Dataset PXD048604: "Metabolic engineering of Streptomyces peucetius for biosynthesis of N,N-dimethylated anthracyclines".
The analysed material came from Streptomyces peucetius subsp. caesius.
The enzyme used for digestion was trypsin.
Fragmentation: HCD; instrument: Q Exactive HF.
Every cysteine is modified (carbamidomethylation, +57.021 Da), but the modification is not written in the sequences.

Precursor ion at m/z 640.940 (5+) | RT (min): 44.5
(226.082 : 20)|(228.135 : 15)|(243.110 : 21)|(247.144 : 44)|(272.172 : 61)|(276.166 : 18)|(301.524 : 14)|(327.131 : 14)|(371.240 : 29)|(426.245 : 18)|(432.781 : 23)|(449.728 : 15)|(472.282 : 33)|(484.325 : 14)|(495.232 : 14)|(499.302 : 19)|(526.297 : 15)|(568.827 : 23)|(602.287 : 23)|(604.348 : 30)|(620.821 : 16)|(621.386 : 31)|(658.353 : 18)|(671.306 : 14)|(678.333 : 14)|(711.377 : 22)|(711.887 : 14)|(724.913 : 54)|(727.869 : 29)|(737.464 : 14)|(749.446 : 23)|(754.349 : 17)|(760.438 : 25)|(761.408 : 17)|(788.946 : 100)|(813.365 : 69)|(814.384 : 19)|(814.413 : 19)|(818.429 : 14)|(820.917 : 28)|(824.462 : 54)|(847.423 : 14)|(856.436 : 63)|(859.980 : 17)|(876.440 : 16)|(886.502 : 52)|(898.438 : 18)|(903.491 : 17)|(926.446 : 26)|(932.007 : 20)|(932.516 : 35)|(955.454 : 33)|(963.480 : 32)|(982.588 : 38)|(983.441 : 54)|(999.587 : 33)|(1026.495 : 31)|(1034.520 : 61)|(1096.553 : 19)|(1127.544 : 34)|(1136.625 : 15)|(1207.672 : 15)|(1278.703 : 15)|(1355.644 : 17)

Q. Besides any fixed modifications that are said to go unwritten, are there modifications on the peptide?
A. No, none to report.

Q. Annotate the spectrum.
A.
ion	m/z
y2	272.17
y3	371.24
y4	484.33
y5	621.39
y6	749.45
y7	886.50
y8	999.59
y9^2+	568.83
y10	1207.67
y10^2+	604.35
y11	1278.70
y13^2+	724.91
y14^2+	760.44
y15^2+	788.95
y15^3+	526.30
y16^2+	824.46
y17^2+	859.98
y18^2+	903.49
y19^2+	932.01
b6	495.23
b9	813.37
b10	926.45
b12	1096.55
internal NI	228.14
internal NQ	243.11
y19^2+ M+1	932.52

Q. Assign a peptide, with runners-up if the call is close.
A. AASGAHGFNIGLNQGSAAGAGIAAHLHQHIVPR
ID confidence: 0.99

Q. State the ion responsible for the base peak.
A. m/z 788.946: y15^2+, the last 15 residues (GAGIAAHLHQHIVPR), charge 2+.

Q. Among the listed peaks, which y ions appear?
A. y2, y3, y4, y5, y6, y7, y8, y9, y10, y11, y13, y14, y15, y16, y17, y18 and y19.